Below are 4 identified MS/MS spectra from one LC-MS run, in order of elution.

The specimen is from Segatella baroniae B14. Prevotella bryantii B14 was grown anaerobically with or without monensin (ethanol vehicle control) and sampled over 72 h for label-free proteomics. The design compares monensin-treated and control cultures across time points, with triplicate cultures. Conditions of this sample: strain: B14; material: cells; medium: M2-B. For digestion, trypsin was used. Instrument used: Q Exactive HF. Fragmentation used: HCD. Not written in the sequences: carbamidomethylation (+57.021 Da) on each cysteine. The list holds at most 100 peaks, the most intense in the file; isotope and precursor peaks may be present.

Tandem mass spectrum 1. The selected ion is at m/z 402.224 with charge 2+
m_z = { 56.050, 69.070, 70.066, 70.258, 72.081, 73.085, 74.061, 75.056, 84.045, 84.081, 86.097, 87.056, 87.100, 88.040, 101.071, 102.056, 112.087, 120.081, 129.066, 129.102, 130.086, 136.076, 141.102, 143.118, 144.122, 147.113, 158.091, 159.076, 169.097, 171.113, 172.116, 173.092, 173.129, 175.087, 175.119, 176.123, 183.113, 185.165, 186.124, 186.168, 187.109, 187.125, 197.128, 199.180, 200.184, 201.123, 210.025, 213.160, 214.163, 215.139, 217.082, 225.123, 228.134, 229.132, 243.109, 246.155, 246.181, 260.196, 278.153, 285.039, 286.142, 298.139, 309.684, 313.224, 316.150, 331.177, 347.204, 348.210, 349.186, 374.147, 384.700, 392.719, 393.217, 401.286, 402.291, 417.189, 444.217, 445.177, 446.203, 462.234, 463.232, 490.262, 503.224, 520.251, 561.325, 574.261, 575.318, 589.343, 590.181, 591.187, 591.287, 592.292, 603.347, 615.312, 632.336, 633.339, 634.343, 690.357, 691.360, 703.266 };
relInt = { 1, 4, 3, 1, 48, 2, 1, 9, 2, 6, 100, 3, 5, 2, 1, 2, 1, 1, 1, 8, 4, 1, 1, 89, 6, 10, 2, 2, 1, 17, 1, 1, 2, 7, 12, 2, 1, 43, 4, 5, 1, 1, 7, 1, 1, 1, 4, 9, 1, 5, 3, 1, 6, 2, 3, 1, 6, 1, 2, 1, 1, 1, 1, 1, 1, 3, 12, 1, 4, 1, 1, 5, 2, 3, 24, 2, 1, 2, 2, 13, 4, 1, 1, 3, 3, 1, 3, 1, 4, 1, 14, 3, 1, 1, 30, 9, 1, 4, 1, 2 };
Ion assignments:
m/z 175.119: y1
m/z 246.155: y2
m/z 347.204: y3
m/z 462.234: y4
m/z 575.318: y5
m/z 632.336: y6
m/z 171.113: b2
m/z 228.134: b3
m/z 158.091: y1-NH3
m/z 229.132: y2-NH3
m/z 444.217: y4-H2O
m/z 615.312: y6-NH3
m/z 143.118: a2
m/z 392.719: parent-H2O^2
m/z 173.092: internal TA
m/z 217.082: internal DT
m/z 286.142: internal GLD
m/z 74.061: Imm-T
m/z 86.097: Imm-L/I
m/z 88.040: Imm-D
m/z 112.087: Imm-R-NH3
m/z 87.100: Imm-L/I+i
m/z 144.122: a2+i
m/z 172.116: b2+i
m/z 176.123: y1+i
m/z 348.210: y3+i
m/z 393.217: parent-H2O^2+i
m/z 633.339: y6+i
m/z 634.343: y6+2i
Putative peptide: GIGLDTAR selected as M+1
Estimated confidence: 0.98
Mods: none; Protein match: Transcription termination/antitermination protein NusA (nusA, D8DXI0); Measured neutral mass: 802.433 Da (M+1 peak)

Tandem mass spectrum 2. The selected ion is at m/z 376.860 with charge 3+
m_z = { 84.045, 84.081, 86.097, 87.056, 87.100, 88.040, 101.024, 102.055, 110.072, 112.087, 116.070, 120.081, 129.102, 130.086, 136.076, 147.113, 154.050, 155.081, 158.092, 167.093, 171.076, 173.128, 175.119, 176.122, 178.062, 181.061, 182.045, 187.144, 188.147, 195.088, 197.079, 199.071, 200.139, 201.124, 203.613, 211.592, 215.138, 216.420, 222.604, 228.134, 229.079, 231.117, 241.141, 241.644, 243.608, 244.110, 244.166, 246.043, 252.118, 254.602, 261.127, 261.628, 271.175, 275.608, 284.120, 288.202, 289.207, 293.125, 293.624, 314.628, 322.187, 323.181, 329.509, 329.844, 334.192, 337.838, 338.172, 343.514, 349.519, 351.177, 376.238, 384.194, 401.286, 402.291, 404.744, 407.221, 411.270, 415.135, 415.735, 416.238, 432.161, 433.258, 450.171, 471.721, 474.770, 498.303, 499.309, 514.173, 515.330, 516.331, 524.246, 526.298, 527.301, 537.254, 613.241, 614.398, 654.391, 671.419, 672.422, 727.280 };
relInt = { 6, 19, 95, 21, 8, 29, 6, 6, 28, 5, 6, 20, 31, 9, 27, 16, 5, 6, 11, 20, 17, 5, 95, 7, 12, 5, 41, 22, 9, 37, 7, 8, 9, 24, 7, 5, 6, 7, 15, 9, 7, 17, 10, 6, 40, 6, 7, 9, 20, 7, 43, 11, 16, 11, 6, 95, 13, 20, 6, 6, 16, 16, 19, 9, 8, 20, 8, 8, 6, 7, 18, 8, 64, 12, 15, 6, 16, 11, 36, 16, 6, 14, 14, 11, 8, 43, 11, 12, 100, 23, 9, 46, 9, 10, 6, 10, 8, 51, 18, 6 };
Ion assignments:
m/z 175.119: y1
m/z 288.202: y2
m/z 401.286: y3
m/z 515.330: y4
m/z 614.398: y5
m/z 671.419: y6
m/z 404.744: y7^2
m/z 433.258: y8^2
m/z 229.079: b4^2
m/z 514.173: b5
m/z 613.241: b6
m/z 727.280: b7
m/z 158.092: y1-NH3
m/z 271.175: y2-NH3
m/z 498.303: y4-NH3
m/z 654.391: y6-NH3
m/z 199.071: b2-CH4SO
m/z 450.171: b5-CH4SO
m/z 88.040: a1
m/z 167.093: internal GH-CO
m/z 195.088: internal GH
m/z 200.139: internal NL-CO
m/z 228.134: internal NL
m/z 351.177: internal GHGV
m/z 86.097: Imm-L/I
m/z 87.056: Imm-N
m/z 110.072: Imm-H
m/z 112.087: Imm-R-NH3
m/z 87.100: Imm-L/I+i
m/z 176.122: y1+i
m/z 289.207: y2+i
m/z 402.291: y3+i
m/z 499.309: y4-NH3+i
m/z 516.331: y4+i
m/z 672.422: y6+i
Putative peptide: DM[+15.9949]GHGVNLIR selected as M+1
Estimated confidence: 0.99
Mods: oxidation on M2; Protein match: Meso-diaminopimelate D-dehydrogenase (PBR_1759, D8DYD8); Measured neutral mass: 1127.558 Da (M+1 peak)

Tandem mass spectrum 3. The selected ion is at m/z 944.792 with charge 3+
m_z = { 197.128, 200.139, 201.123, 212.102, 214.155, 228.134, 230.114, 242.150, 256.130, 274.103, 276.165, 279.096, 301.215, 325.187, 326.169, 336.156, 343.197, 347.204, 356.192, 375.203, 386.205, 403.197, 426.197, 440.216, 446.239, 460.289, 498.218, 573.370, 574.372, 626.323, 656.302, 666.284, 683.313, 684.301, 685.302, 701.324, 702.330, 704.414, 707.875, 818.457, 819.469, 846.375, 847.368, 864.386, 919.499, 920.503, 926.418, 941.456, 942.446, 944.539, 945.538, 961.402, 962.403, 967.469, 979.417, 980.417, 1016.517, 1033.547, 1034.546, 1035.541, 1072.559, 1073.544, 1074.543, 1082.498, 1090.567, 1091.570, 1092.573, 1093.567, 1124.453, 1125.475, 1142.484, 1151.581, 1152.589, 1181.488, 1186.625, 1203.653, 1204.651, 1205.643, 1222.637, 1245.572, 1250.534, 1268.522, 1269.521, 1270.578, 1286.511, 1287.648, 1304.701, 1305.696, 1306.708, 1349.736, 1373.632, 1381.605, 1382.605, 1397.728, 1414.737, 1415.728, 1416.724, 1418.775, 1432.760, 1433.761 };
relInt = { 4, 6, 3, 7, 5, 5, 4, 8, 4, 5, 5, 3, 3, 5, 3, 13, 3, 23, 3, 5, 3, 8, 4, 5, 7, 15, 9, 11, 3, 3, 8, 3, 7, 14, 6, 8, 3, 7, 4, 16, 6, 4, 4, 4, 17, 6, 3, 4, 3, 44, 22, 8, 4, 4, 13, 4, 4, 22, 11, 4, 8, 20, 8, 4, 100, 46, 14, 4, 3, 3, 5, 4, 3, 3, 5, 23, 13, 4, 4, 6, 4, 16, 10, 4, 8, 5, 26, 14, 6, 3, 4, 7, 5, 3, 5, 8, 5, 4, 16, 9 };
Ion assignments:
m/z 276.165: y2
m/z 347.204: y3
m/z 460.289: y4
m/z 573.370: y5
m/z 704.414: y6
m/z 818.457: y7
m/z 919.499: y8
m/z 1033.547: y9
m/z 1090.567: y10
m/z 1203.653: y11
m/z 1304.701: y12
m/z 1432.760: y13
m/z 242.150: b2
m/z 343.197: b3
m/z 701.324: b6
m/z 864.386: b7
m/z 979.417: b8
m/z 1142.484: b9
m/z 1016.517: y9-NH3
m/z 1072.559: y10-H2O
m/z 1073.544: y10-NH3
m/z 1186.625: y11-NH3
m/z 1414.737: y13-H2O
m/z 1415.728: y13-NH3
m/z 707.875: y13-H2O^2
m/z 325.187: b3-H2O
m/z 326.169: b3-NH3
m/z 440.216: b4-H2O
m/z 498.218: b5-NH3
m/z 683.313: b6-H2O
m/z 684.301: b6-NH3
m/z 846.375: b7-H2O
m/z 847.368: b7-NH3
m/z 961.402: b8-H2O
m/z 1181.488: b10-H2O
m/z 1268.522: b11-H2O
m/z 1381.605: b12-H2O
m/z 214.155: a2
m/z 201.123: internal SI
m/z 212.102: internal QT-H2O
m/z 230.114: internal QT
m/z 274.103: internal TDG
m/z 279.096: internal YD
m/z 386.205: internal GSIQ
m/z 574.372: y5+i
m/z 685.302: b6-NH3+i
m/z 702.330: b6+i
m/z 920.503: y8+i
m/z 962.403: b8-H2O+i
m/z 980.417: b8+i
m/z 1034.546: y9+i
m/z 1035.541: y9+2i
m/z 1074.543: y10-NH3+i
m/z 1091.570: y10+i
m/z 1092.573: y10+2i
m/z 1093.567: y10+3i
m/z 1204.651: y11+i
m/z 1269.521: b11-H2O+i
m/z 1305.696: y12+i
m/z 1306.708: y12+2i
m/z 1382.605: b12-H2O+i
m/z 1416.724: y13-NH3+i
m/z 1433.761: y13+i
Putative peptide: QLTDGWYDYGSIQTLGNTNMLIATR selected as M+1
Estimated confidence: 0.99
Mods: none; Protein match: Prolyl oligopeptidase family protein (PBR_2222, D8DWZ4); Measured neutral mass: 2831.354 Da (M+1 peak)

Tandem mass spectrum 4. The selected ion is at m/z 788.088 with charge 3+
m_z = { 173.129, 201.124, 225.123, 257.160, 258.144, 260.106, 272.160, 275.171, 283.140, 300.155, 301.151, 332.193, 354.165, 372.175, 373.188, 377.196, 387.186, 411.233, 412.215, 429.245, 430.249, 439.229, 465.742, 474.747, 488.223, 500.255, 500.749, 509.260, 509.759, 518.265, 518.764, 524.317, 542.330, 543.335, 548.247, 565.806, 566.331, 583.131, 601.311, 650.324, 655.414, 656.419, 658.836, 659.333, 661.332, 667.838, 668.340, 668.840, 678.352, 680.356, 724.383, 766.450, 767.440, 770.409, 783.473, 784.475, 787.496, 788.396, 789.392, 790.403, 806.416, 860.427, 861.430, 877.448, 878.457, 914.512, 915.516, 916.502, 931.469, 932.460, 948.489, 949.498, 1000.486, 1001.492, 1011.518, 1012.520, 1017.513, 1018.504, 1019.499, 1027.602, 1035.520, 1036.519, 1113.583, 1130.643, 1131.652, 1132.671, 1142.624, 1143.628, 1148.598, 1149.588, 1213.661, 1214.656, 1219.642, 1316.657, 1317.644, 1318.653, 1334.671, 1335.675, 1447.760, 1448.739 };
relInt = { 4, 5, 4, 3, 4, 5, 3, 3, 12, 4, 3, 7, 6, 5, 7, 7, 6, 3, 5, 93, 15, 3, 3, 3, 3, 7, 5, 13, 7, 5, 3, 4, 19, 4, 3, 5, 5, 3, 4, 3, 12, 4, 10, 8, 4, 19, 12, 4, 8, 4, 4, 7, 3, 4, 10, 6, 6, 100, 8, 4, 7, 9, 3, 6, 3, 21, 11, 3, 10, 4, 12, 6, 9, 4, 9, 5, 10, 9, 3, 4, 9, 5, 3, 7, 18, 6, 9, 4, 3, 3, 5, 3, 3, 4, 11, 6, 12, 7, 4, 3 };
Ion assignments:
m/z 275.171: y2
m/z 332.193: y3
m/z 429.245: y4
m/z 542.330: y5
m/z 655.414: y6
m/z 783.473: y7
m/z 914.512: y8
m/z 1027.602: y9
m/z 1142.624: y10
m/z 1213.661: y11
m/z 283.140: b5^2
m/z 678.352: b6
m/z 806.416: b7
m/z 877.448: b8
m/z 439.229: b8^2
m/z 948.489: b9
m/z 474.747: b9^2
m/z 1035.520: b10
m/z 518.265: b10^2
m/z 1148.598: b11
m/z 1219.642: b12
m/z 1334.671: b13
m/z 667.838: b13^2
m/z 1447.760: b14
m/z 724.383: b14^2
m/z 257.160: y2-H2O
m/z 258.144: y2-NH3
m/z 411.233: y4-H2O
m/z 412.215: y4-NH3
m/z 766.450: y7-NH3
m/z 548.247: b5-NH3
m/z 661.332: b6-NH3
m/z 860.427: b8-NH3
m/z 931.469: b9-NH3
m/z 465.742: b9-H2O^2
m/z 1017.513: b10-H2O
m/z 509.260: b10-H2O^2
m/z 565.806: b11-H2O^2
m/z 1316.657: b13-H2O
m/z 1317.644: b13-NH3
m/z 658.836: b13-H2O^2
m/z 173.129: internal SL-CO
m/z 201.124: internal SL
m/z 260.106: internal MQ
m/z 272.160: internal ASL
m/z 300.155: internal AID
m/z 373.188: internal IMQ
m/z 387.186: internal SLAD
m/z 430.249: y4+i
m/z 509.759: b10-H2O^2+i
m/z 518.764: b10^2+i
m/z 543.335: y5+i
m/z 656.419: y6+i
m/z 659.333: b13-H2O^2+i
m/z 668.340: b13^2+i
m/z 668.840: b13^2+2i
m/z 784.475: y7+i
m/z 861.430: b8-NH3+i
m/z 878.457: b8+i
m/z 915.516: y8+i
m/z 949.498: b9+i
m/z 1036.519: b10+i
m/z 1143.628: y10+i
m/z 1214.656: y11+i
m/z 1318.653: b13-NH3+i
m/z 1335.675: b13+i
Putative peptide: QAIDHLQAASLADIMQLLPGQK selected as M+1
Estimated confidence: 0.98
Mods: none; Protein match: Putative outer membrane receptor (PBR_0299, D8E075); Measured neutral mass: 2361.242 Da (M+1 peak)